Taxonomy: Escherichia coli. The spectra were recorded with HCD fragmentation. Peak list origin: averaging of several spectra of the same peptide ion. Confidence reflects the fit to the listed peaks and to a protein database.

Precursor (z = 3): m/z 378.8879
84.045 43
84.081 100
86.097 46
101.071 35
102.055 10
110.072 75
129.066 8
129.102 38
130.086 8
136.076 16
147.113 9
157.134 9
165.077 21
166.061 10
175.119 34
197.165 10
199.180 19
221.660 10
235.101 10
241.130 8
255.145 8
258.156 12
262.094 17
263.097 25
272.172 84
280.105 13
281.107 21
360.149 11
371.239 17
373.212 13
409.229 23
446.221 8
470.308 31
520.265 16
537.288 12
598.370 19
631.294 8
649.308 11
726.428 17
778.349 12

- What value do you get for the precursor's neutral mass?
  1133.642 Da, i.e. (m/z − 1.00728) × 3.

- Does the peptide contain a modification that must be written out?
  None.

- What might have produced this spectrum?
  TRLVQQHPR
Posterior probability: 0.99
Also possible: n/a

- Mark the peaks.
  84.05 Q-17 immonium, 86.10 L/I immonium, 101.07 Q immonium, 110.07 H immonium, 175.12 y1, 241.13 b2-17, 255.15 y2-17, 258.16 b2, 272.17 y2, 371.24 b3, 373.21 precursor-17^3, 409.23 y3, 470.31 b4, 520.27 y4-17, 537.29 y4, 598.37 b5, 726.43 b6